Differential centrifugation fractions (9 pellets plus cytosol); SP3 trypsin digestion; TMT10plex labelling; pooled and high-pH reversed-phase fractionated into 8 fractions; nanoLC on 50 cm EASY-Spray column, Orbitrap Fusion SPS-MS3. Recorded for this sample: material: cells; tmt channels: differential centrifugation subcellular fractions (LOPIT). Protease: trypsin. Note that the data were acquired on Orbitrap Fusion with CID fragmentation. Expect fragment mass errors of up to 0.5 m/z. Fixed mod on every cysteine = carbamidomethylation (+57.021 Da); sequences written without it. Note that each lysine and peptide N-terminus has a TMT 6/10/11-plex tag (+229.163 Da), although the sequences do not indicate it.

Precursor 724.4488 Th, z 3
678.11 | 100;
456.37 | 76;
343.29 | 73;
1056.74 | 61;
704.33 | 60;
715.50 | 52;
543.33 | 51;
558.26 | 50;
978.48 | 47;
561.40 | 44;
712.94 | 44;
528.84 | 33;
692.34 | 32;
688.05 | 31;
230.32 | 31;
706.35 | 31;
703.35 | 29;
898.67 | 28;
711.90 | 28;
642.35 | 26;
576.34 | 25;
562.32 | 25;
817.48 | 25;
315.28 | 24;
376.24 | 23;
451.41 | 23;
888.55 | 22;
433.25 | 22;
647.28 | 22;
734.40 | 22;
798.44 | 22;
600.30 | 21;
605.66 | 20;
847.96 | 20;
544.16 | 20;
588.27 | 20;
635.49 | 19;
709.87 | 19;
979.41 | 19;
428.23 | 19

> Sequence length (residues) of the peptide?
Residues: 18.

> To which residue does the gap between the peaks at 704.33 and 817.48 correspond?
The peaks are 113.15 apart, matching leucine or isoleucine (L/I) with residue mass 113.08.

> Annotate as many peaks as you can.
{"y1 +K": 376.24, "y3 +VT": 576.34, "y4 +A": 647.28, "y5 +G": 704.33, "y6 +L": 817.48, "y7 +A": 888.55, "y9 +PA": 1056.74, "y9^2": 528.84, "b1 +L": 343.29, "b4 +GTV": 600.30, "b8": 978.48, "b9^2 +H": 558.26, "b11^2 +PA": 642.35, "b12^2 +A": 678.11, "b13^2 +L": 734.40, "b15^2 +GA": 798.44, "b16^2 +V": 847.96, "b17^2 +T": 898.67, "a1": 315.28, "b8 13C": 979.41}

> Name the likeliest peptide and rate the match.
LGTVPPLAHPAALGAVTK
Certainty: firm

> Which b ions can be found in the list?
b1, b4, b8, b9, b11, b12, b13, b15, b16 and b17.

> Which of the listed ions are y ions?
y1, y3, y4, y5, y6, y7 and y9.

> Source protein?
Lupus brain antigen (PAPYR_366, A0ABQ8UXD1), residues 1714 to 1731.

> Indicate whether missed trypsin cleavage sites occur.
Count: 0.